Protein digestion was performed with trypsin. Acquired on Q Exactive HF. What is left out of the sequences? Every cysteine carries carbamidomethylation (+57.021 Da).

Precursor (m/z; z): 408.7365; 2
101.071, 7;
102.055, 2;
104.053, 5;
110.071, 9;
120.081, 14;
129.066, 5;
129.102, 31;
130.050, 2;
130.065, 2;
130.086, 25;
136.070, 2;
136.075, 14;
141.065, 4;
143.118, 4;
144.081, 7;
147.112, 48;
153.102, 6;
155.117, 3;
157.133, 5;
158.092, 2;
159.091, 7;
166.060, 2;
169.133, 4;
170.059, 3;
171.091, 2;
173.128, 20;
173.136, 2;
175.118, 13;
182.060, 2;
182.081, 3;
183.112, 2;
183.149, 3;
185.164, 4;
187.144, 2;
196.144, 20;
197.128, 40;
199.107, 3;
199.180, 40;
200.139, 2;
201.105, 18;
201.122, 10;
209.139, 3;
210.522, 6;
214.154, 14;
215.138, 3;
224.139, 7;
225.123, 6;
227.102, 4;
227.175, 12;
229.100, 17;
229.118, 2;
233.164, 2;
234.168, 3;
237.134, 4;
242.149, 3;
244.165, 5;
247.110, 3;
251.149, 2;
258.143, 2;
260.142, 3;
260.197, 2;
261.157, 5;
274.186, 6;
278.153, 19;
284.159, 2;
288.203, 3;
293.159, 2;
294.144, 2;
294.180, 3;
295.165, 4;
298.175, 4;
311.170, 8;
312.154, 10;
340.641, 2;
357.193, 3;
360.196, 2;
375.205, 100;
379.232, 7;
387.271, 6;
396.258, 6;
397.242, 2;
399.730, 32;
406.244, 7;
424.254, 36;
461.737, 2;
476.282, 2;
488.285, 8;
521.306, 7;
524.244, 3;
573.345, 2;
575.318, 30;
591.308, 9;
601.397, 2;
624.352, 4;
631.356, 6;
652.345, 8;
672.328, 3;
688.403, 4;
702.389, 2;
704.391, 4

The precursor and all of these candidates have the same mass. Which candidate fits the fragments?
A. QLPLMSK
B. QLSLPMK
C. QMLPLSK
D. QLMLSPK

Option: B; peptide: QLSLPMK.

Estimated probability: 99%
Peak identities: 375.205 = y3 | 147.112 = y1 | 424.254 = b4-H2O | 399.730 = parent-H2O^2+ | 129.102 = y1-H2O | 575.318 = y5 | 130.086 = y1-NH3 | 173.128 = int(LS-CO) | 278.153 = y2 | 201.105 = int(PM-CO) | 229.100 = int(PM) | 214.154 = a2 | 312.154 = b3-NH3 | 201.122 = int(LS) | 652.345 = b6-H2O | 311.170 = b3-H2O | 488.285 = y4 | 521.306 = b5-H2O | 224.139 = b2-H2O | 101.071 = a1 | 225.123 = b2-NH3 | 104.053 = imm M | 688.403 = y6 | 298.175 = int(SLP) | 242.149 = b2 | 357.193 = y3-H2O | 260.142 = y2-H2O | 183.112 = int(LS-H2O)